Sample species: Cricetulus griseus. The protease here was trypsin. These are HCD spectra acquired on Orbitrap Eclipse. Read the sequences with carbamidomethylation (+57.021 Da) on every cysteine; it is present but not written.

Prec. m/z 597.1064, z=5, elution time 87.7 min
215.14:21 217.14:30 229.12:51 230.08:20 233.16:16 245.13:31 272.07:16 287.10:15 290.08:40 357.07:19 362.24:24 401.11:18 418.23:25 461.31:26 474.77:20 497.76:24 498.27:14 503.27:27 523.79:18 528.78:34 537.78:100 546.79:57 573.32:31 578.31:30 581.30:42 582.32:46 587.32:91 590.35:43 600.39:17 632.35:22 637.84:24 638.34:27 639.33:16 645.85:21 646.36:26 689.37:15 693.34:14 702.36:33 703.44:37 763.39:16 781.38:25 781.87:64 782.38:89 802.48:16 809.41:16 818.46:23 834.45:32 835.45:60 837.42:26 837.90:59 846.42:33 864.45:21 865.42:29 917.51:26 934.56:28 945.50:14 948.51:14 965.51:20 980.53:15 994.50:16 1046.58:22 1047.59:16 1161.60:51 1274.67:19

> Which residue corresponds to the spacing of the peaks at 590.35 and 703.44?
The step is 113.09; leucine or isoleucine (L/I) has residue mass 113.08 and matches it.

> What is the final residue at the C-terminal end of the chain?
That is lysine (K).

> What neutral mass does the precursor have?
The value is 2980.496 Da, the product of (m/z − 1.00728) and 5.

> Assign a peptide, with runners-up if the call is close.
EVVKHPSVESVVQCEIDEDVIEVSKK
Probability correct: 99%

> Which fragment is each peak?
[(362.24, "y3"), (461.31, "y4"), (590.35, "y5"), (703.44, "y6"), (917.51, "y8"), (1046.58, "y9"), (523.79, "y9²⁺"), (1161.60, "y10"), (581.30, "y10²⁺"), (1274.67, "y11"), (637.84, "y11²⁺"), (702.36, "y12²⁺"), (782.38, "y13²⁺"), (846.42, "y14²⁺"), (229.12, "b2"), (503.27, "b9²⁺"), (546.79, "b10²⁺"), (645.85, "b12²⁺"), (573.32, "y5-NH3"), (837.90, "y14-NH3²⁺"), (537.78, "b10-H2O²⁺"), (587.32, "b11-H2O²⁺"), (781.38, "b14-NH3²⁺"), (994.50, "precursor³⁺"), (272.07, "int. CE-H2O"), (290.08, "int. CE"), (638.34, "y11²⁺ 13C")]

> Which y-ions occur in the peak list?
y3, y4, y5, y6, y8, y9, y10, y11, y12, y13 and y14.

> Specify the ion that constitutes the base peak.
The m/z 537.78 peak is b10-H2O²⁺, meaning the first 10 residues (EVVKHPSVES), charge 2+ after loss of water.

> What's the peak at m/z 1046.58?
Peak at m/z 1046.58, assigned y9: the last 9 residues (EDVIEVSKK), charge 1+.